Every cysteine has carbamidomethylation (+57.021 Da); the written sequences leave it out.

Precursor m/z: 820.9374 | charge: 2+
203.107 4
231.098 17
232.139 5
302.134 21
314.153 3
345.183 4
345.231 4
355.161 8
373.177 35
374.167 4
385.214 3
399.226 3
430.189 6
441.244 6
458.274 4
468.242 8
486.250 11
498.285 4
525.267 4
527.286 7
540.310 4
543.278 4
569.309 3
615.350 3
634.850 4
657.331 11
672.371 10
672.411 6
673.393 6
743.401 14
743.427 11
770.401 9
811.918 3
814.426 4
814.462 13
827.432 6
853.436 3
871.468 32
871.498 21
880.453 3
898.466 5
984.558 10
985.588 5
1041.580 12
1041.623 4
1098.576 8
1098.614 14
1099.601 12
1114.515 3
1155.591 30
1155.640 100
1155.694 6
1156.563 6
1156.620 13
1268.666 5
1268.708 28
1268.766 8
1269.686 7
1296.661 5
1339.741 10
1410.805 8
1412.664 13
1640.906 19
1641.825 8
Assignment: TEAAIGGGLGAAGGNVLGR
Confidence in the match: moderate, 70%
Runners-up: TEAAIGGGLGAAGGNVIGR (very weak, 15%); TEAAIGGGIGAAGGNVIGR (very weak, 15%)
Assigned peaks (top candidate):
  231.10 b2
  232.14 y2
  302.13 b3
  345.23 y3
  355.16 b4-H2O
  373.18 b4
  468.24 b5-H2O
  486.25 b5
  525.27 b6-H2O
  543.28 b6
  615.35 y6
  634.85 y15^2
  657.33 b8
  672.37 y7
  743.43 y8
  770.40 b9
  811.92 p-H2O^2
  814.46 y9
  827.43 b10
  871.47 y10
  880.45 b11-H2O
  898.47 b11
  984.56 y11
  1041.58 y12
  1098.61 y13
  1155.64 y14
  1268.67 a16
  1268.71 y15
  1296.66 b16
  1339.74 y16
  1410.81 y17

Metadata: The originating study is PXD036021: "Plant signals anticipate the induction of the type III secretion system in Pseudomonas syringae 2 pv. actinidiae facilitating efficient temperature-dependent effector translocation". The sample is from Pseudomonas syringae. Secretome of Pseudomonas syringae pv. actinidiae biovar 3 was compared after 24 h in hrp-inducing minimal medium with or without kiwifruit or tomato leaf extract. The study asks how plant signals and temperature affect type III secretion and protein secretion. Digestion enzyme: trypsin. Instrument used: TripleTOF 5600.